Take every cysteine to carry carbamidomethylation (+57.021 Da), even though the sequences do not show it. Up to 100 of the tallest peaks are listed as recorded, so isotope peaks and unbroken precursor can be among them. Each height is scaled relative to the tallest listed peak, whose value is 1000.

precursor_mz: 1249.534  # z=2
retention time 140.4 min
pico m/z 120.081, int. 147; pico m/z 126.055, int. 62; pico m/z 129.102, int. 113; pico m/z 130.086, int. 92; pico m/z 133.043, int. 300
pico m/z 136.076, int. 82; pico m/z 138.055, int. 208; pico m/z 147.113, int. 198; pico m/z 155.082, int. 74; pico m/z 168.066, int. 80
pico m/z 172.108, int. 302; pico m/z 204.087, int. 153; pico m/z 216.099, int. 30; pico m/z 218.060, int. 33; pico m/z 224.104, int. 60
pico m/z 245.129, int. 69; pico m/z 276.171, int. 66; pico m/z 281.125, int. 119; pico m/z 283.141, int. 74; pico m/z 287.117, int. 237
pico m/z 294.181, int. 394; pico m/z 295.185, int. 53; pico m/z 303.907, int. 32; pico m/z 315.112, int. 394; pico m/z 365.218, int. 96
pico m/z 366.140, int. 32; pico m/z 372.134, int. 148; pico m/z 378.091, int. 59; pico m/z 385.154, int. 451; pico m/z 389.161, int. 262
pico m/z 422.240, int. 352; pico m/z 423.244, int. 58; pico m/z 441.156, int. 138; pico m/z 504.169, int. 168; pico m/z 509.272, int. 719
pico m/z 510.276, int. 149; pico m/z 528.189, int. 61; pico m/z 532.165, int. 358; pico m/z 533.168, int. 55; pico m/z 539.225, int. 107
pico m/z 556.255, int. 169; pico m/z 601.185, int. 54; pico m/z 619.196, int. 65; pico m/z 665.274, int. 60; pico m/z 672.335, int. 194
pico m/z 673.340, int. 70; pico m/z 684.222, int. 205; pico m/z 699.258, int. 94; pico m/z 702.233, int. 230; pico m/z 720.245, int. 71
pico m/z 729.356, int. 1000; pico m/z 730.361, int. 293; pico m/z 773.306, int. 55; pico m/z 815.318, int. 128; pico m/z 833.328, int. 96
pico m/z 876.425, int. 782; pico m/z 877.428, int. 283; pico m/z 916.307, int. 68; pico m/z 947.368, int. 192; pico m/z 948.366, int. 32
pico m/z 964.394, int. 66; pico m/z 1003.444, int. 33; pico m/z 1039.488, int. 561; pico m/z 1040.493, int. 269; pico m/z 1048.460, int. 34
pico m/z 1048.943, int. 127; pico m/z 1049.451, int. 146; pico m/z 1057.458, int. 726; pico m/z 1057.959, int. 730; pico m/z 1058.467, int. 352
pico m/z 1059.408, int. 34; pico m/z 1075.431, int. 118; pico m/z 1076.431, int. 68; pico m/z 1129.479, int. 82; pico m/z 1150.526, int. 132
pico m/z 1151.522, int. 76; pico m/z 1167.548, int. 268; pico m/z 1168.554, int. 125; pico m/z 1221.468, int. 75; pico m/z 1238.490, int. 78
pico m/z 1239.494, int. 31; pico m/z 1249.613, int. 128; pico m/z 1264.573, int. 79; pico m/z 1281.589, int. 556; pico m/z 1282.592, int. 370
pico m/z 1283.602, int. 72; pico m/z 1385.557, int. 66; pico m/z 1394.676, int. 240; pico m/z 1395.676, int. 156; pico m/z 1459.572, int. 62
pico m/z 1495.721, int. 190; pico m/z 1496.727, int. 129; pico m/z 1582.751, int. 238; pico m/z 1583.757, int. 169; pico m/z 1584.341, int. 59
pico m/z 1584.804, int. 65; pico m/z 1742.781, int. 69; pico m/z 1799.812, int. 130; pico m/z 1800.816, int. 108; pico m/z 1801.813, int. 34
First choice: (pyro)-QLCPGCGCSTLNQYFGYSGAFK
ID confidence: very high
Alternatives: none in contention
PTMs: cyclisation to pyroglutamate on the N-terminus
Chemical formula: C109H156N28O34S3
Backbone bonds with an ion: 18 of 21
Residues whose order the peaks leave open: Q1-C3, P4-G5
Peak labels: y1+ at 147.11 | y2+ at 294.18 | y3+ at 365.22 | y4+ at 422.24 | y5+ at 509.27 | y6+ at 672.34 | y7+ at 729.36 | y8+ at 876.43 | y9+ at 1039.49 | y10+ at 1167.55 | y11+ at 1281.59 | y12+ at 1394.68 | y13+ at 1495.72 | y14+ at 1582.75 | y15+ at 1742.78 | y16+ at 1799.81 | y19++ at 1057.46 | b3+ at 385.15 | b5+ at 539.23 | b6+ at 699.26 | b8+ at 916.31 | b13+ at 1459.57 | y1-H2O+ at 129.10 | y1-NH3+ at 130.09 | y2-H2O+ at 276.17 | y10-NH3+ at 1150.53 | y11-NH3+ at 1264.57 | y19-H2O++ at 1048.46 | y19-NH3++ at 1048.94 | PG internal at 155.08 | SGA internal at 216.10 | GC internal at 218.06 | CPG internal at 315.11 | PGCG internal at 372.13 | CGC internal at 378.09 | PGCGC internal at 532.17 | PGCGCS internal at 619.20 | Imm-F at 120.08 | Imm-C(cam) at 133.04 | Imm-Y at 136.08 | y2+ 13C at 295.19 | y4+ 13C at 423.24 | y5+ 13C at 510.28 | PGCGC internal 13C at 533.17 | y6+ 13C at 673.34 | y7+ 13C at 730.36 | y8+ 13C at 877.43 | y9+ 13C at 1040.49 | y19-NH3++ 13C at 1049.45 | y19++ 13C at 1057.96 | y19++ 13C2 at 1058.47 | y10-NH3+ 13C at 1151.52 | y10+ 13C at 1168.55 | y11+ 13C at 1282.59 | y11+ 13C2 at 1283.60 | y12+ 13C at 1395.68 | y13+ 13C at 1496.73 | y14+ 13C at 1583.76 | y16+ 13C at 1800.82 | y16+ 13C2 at 1801.81

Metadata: Biological source: Homo sapiens. Sample conditions: material: stimulated saliva; extract: LysC and trypsin digest; method: nano-LC C18 reversed phase, Q Exactive HF, top12 DDA HCD. These are HCD spectra.